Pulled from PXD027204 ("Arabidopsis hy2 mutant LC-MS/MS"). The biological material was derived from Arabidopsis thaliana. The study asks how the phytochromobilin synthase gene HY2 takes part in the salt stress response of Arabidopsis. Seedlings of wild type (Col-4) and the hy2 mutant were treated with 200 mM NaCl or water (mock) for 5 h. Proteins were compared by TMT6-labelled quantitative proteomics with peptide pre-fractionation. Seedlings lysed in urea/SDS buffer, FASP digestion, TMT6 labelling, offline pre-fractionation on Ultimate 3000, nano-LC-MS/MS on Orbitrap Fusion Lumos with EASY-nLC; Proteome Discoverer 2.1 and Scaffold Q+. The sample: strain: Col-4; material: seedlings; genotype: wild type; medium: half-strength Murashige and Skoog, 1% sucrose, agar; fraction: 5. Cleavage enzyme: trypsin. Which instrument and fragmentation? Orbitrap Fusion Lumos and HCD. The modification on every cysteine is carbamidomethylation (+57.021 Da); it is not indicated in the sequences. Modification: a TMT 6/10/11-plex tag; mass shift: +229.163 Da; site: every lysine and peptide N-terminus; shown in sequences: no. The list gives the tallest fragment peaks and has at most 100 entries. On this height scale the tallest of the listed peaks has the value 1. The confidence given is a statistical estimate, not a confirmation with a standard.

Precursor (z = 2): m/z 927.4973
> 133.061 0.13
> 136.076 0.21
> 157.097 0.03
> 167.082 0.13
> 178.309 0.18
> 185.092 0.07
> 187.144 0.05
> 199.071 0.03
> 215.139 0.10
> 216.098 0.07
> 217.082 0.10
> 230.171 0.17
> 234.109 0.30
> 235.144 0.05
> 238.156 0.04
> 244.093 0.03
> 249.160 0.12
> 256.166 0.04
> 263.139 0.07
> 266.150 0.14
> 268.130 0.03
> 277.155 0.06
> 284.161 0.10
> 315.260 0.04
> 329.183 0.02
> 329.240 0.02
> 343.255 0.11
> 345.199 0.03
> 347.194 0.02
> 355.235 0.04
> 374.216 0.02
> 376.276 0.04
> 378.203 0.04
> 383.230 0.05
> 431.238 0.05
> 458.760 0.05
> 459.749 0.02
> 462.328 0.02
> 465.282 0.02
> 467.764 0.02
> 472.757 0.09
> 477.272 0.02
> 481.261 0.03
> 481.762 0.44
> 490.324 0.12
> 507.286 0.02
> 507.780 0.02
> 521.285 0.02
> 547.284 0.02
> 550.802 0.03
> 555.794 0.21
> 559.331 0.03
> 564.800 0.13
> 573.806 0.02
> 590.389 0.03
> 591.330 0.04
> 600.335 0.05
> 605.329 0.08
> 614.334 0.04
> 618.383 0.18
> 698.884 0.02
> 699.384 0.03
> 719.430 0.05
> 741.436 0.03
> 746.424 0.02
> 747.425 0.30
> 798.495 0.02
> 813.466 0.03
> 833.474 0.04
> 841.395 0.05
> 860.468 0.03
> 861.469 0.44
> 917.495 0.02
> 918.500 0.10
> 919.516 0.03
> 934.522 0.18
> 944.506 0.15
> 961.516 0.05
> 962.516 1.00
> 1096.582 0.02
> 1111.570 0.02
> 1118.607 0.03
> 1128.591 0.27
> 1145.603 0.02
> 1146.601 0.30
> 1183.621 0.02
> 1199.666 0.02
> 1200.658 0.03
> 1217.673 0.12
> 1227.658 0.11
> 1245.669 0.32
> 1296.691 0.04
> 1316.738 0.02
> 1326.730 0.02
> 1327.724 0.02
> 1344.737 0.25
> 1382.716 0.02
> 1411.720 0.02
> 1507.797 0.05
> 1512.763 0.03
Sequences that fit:
- LFQENTPSVVYITN, probability 0.99
Theoretical neutral mass: 1852.9774 Da
Precursor error: +1.4 ppm
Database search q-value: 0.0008
Neutral mass: 1852.980 Da
Cleavage: one end was not made by the enzyme
Peak annotations: 133.061 = y1, 234.109 = y2, 347.194 = y3, 343.255 = b1, 490.324 = b2, 618.383 = b3, 747.425 = b4, 861.469 = b5, 962.516 = b6, 1146.601 = b8, 1245.669 = b9, 1344.737 = b10, 1507.797 = b11, 216.098 = y2-H2O, 217.082 = y2-NH3, 329.183 = y3-H2O, 944.506 = b6-H2O, 1128.591 = b8-H2O, 1227.658 = b9-H2O, 1326.730 = b10-H2O, 1327.724 = b10-NH3, 315.260 = a1, 462.328 = a2, 590.389 = a3, 719.430 = a4, 833.474 = a5, 934.522 = a6, 1118.607 = a8, 1217.673 = a9, 1316.738 = a10, 918.500 = precursor-H2O^2+, 157.097 = int(PS-CO), 167.082 = int(PS-H2O), 185.092 = int(PS), 187.144 = int(IT-CO), 215.139 = int(IT), 235.144 = int(VY-CO), 244.093 = int(EN), 249.160 = int(YI-CO), 263.139 = int(VY), 266.150 = int(PSV-H2O), 277.155 = int(YI), 284.161 = int(PSV), 378.203 = int(YIT), 383.230 = int(PSVV), 477.272 = int(VYIT), 136.076 = imm Y, 230.171 = intact tag